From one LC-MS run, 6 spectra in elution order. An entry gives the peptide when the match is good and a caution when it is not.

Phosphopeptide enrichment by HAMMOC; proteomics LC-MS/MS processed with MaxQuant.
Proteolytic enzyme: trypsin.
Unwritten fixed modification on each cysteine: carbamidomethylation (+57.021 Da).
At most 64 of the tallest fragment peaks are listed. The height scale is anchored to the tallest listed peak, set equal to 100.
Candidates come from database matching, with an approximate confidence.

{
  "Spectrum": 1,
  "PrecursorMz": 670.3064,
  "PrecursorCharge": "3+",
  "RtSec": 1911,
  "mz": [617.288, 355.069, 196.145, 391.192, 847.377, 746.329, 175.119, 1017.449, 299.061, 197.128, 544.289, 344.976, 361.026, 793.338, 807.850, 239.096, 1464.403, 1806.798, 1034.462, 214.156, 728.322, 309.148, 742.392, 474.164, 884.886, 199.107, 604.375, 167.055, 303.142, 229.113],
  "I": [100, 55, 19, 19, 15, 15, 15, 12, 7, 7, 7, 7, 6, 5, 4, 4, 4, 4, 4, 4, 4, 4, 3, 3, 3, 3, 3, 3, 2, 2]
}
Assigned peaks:
617.288 → y5
391.192 → y3
847.377 → y7
746.329 → y6
175.119 → y1
1017.449 → b8-NH3
544.289 → b4-NH3
1034.462 → b8
214.156 → a2
728.322 → y6-H2O
309.148 → y5++
742.392 → b6-NH3
474.164 → PTCD internal
199.107 → PT internal
Top candidate: QLYRPTCDQTEPESER, 0.90

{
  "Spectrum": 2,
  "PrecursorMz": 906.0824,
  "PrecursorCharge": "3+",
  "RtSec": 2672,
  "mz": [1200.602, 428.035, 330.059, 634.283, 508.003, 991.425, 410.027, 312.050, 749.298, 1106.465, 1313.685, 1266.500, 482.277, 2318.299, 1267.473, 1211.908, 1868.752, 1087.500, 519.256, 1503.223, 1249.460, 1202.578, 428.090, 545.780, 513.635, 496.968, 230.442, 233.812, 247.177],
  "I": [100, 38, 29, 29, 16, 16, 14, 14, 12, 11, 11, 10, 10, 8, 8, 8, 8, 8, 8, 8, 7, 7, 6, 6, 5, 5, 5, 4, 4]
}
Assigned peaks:
1200.602 → b10
634.283 → y5
991.425 → y8
749.298 → y6
1106.465 → y9
1313.685 → b11
1266.500 → y10
482.277 → DRPL internal
519.256 → y4
1249.460 → y10-NH3
Top candidate: LAQQYDRPLDIHCDEIDDEQSR, 0.90

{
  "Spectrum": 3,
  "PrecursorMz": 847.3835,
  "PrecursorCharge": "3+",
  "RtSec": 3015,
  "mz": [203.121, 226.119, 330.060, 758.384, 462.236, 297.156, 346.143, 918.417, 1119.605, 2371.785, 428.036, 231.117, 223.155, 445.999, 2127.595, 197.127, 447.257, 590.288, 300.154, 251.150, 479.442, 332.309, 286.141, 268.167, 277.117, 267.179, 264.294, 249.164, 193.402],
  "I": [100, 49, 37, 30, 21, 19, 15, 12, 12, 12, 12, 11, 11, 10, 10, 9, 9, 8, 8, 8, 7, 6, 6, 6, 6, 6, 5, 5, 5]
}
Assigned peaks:
203.121 → a2
758.384 → y6
462.236 → y3
297.156 → PAQ internal
346.143 → b3
918.417 → y7
231.117 → b2
590.288 → y4
300.154 → DAL internal
286.141 → VDA internal
Top candidate: MVDALQFHEEHGEVCPAQWEK, 0.90

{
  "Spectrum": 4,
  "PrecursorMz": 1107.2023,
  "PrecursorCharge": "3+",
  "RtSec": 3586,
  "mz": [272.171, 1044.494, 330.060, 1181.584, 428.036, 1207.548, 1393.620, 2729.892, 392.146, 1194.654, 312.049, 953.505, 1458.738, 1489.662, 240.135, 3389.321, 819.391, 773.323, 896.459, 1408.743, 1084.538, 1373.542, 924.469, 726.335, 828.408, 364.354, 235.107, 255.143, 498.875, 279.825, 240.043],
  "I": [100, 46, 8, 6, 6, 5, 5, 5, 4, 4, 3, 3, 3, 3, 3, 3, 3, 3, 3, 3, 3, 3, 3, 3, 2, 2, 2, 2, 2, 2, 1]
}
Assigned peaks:
272.171 → y2
1044.494 → y9
1207.548 → y10
1393.620 → y12
392.146 → DFE internal
1194.654 → b11
953.505 → b8
1408.743 → b13
255.143 → y2-NH3
Top candidate: VKPIRDEDGLAVDFEIEGEYPQFGNNDPR, 0.90

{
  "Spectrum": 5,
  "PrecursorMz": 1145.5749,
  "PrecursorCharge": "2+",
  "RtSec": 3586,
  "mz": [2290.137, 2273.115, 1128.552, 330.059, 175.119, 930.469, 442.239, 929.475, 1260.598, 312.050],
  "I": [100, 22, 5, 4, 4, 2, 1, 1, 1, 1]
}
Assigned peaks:
2290.137 → precursor
1128.552 → b11-NH3
175.119 → y1
442.239 → b4
929.475 → y7
1260.598 → y10
Top candidate: RGVEVVGVSFDSEFVHNAWR, 0.60

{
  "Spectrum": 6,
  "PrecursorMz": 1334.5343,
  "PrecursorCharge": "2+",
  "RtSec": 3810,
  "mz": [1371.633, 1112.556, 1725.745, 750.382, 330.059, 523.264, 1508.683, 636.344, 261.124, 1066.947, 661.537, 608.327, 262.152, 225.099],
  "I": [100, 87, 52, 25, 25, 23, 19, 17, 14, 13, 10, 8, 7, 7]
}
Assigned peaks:
1371.633 → y12
1112.556 → y9
1725.745 → y15
750.382 → y6
523.264 → y4
1508.683 → y13
636.344 → y5
262.152 → y2
Top candidate: DGCGFSFGDGCHGSDSQFNLFNSR, 0.90